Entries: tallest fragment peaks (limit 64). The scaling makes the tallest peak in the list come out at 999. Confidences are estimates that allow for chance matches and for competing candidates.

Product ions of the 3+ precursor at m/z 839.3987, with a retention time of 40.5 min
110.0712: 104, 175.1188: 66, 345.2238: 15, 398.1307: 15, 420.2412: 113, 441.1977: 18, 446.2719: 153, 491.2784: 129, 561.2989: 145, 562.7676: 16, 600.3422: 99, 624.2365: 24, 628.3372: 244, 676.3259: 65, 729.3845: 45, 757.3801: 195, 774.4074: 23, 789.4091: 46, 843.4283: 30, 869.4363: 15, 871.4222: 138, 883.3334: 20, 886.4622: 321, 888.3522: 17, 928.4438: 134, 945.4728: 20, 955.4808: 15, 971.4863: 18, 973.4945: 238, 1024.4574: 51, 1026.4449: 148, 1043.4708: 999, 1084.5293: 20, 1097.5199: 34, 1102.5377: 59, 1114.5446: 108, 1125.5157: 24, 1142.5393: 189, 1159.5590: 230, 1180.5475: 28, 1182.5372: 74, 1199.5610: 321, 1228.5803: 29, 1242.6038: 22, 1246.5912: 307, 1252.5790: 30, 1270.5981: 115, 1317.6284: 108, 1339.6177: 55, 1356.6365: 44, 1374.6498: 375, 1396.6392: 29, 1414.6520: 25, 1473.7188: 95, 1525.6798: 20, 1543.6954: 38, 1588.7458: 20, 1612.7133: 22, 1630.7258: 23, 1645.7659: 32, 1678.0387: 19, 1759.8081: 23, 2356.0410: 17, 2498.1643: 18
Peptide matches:
1. [TMTpro]-DAHENGDVGASGESPLDDTAVR (confidence 99%)
Bonds covered: 20 of 21
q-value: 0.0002
Organism: Rattus norvegicus
Observed mass: 2515.174 Da
Peak labels:
b7: 1043.4708
y14: 1374.6498
y8: 886.4622
b9: 1199.5610
y12: 1246.5912
b3: 628.3372
y9: 973.4945
y11: 1159.5590
b4: 757.3801
b8: 1142.5393
y4: 446.2719
b7-NH3: 1026.4449
y5: 561.2989
b5: 871.4222
b6: 928.4438
b2: 491.2784
b10: 1270.5981
b1: 420.2412
a8: 1114.5446
y13: 1317.6284
H immonium: 110.0712
a3: 600.3422
y15: 1473.7188
b9-NH3: 1182.5372
y1: 175.1188
y6: 676.3259
y10: 1102.5377
b11-H2O: 1339.6177
y7: 789.4091
a4: 729.3845
y14-H2O: 1356.6365
b13: 1543.6954
y17: 1645.7659
b10-H2O: 1252.5790
a5: 843.4283
y12-H2O: 1228.5803
b12-H2O: 1396.6392
b12: 1414.6520
b8-NH3: 1125.5157
y18: 1759.8081
b14: 1630.7258
b14-H2O: 1612.7133
a10: 1242.6038
y10-H2O: 1084.5293
y16: 1588.7458
b13-H2O: 1525.6798
internal PLDD: 441.1977
b8-H2O 2+: 562.7676
y8-NH3: 869.4363
y3: 345.2238
y9-H2O: 955.4808

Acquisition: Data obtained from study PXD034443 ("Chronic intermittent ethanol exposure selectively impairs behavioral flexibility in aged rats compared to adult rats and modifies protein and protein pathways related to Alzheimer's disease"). organism=Rattus norvegicus. Sample details: material: hippocampus; time: young adult (8 weeks old at start); tmt mix: ethanol gavage and water gavage rats; fraction: 22. Enzymatic digestion was performed using trypsin. The instrument used was Q Exactive HF.